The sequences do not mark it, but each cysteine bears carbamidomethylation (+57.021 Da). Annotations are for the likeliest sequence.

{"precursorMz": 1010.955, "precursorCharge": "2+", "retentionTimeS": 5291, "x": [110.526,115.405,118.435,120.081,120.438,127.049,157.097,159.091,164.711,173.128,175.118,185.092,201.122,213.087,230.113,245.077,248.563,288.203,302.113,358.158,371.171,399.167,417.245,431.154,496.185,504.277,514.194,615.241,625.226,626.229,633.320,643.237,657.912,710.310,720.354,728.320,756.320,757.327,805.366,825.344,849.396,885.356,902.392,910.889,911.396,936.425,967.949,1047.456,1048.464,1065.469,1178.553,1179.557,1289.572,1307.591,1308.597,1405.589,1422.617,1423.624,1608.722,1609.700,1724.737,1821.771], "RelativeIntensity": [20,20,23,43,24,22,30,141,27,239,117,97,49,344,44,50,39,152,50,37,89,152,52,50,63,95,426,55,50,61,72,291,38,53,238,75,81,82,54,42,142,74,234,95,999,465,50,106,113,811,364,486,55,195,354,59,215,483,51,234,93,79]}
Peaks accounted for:
- y1, 175.118
- y2, 288.203
- y3, 417.245
- y4, 504.277
- y5, 633.320
- y6, 720.354
- y7, 849.396
- y8, 936.425
- y9, 1065.469
- y10, 1178.553
- y11, 1307.591
- y12, 1422.617
- y13, 1608.722
- y15^2, 910.889
- b2, 201.122
- y9-H2O, 1047.456
- y11-H2O, 1289.572
- y12-NH3, 1405.589
- y15-NH3^2, 902.392
- b7-H2O, 825.344
- a2, 173.128
- internal PD-CO, 185.092
- internal PD, 213.087
- internal DE, 245.077
- internal DW, 302.113
- internal DEI, 358.158
- internal PDW, 399.167
- internal WDE, 431.154
- internal PDWD, 514.194
- internal PDWDE, 643.237
- internal PDWDEI, 756.320
- imm(W), 159.091
- y9-H2O+i, 1048.464
- y10+i, 1179.557
Best candidate: SLPDWDEIESESESEIR (confidence 99%)
Modifications: none | Formula: C85H129N21O36 | Matched intensity: 65% | Bond coverage: 14 of 16 | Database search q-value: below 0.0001 | Protein's organism: Pisum sativum | Order not fixed by the main ion series: S1-L2, P3-D4

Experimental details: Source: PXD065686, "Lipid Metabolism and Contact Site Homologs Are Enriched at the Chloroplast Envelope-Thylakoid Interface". This one is from Lathyrus oleraceus. The sample: material: chloroplast membrane fraction; extract: sucrose gradient membrane fraction, in-gel tryptic digest. Enzyme: trypsin. Acquisition was done on Orbitrap Eclipse.